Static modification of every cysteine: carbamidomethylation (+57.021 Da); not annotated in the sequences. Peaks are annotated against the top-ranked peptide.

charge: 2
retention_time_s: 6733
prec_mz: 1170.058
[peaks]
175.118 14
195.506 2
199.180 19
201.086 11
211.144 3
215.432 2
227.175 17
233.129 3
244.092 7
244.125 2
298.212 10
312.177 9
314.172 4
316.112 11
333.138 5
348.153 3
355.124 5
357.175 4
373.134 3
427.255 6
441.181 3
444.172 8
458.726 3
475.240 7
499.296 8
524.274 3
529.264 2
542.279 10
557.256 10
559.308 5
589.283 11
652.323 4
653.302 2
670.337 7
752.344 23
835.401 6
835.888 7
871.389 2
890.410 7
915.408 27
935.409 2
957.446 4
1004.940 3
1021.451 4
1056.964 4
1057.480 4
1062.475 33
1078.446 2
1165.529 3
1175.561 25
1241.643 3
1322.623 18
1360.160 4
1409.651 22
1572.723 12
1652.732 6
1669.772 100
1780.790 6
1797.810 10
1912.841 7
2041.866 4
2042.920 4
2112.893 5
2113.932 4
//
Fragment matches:
m/z 175.118: y1
m/z 312.177: y2
m/z 475.240: y3
m/z 589.283: y4
m/z 752.344: y5
m/z 915.408: y6
m/z 1062.475: y7
m/z 1175.561: y8
m/z 1322.623: y9
m/z 1409.651: y10
m/z 1572.723: y11
m/z 1669.772: y12
m/z 835.401: y12++
m/z 1797.810: y13
m/z 1912.841: y14
m/z 1021.451: y15++
m/z 1056.964: y16++
m/z 227.175: b2
m/z 298.212: b3
m/z 427.255: b4
m/z 542.279: b5
m/z 670.337: b6
m/z 1652.732: y12-NH3
m/z 1780.790: y13-NH3
m/z 890.410: y13-H2O++
m/z 524.274: b5-H2O
m/z 652.323: b6-H2O
m/z 653.302: b6-NH3
m/z 199.180: a2
m/z 201.086: internal AE
m/z 244.092: internal DQ
m/z 314.172: internal IAE
m/z 316.112: internal AED
m/z 348.153: internal PYS
m/z 355.124: internal EDQ-H2O
m/z 373.134: internal EDQ
m/z 444.172: internal AEDQ
Candidate peptides:
1. LIAEDQPYSFLFYYNYHR: confident
Modifications: none; Molecular formula: C113H151N25O30; Share of listed intensity explained: 82%; Cleavages seen: 16 of 17; Species: Bacillus atrophaeus; Order not shown by the fragments: none

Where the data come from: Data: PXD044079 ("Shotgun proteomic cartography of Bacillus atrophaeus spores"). Source organism: Bacillus atrophaeus ATCC 9372. Experimental condition: strain: ATCC 9372; material: spores; extract: SDS-PAGE single band, trypsin digest. Proteins were cut into peptides with trypsin. Instrument: Q Exactive HF.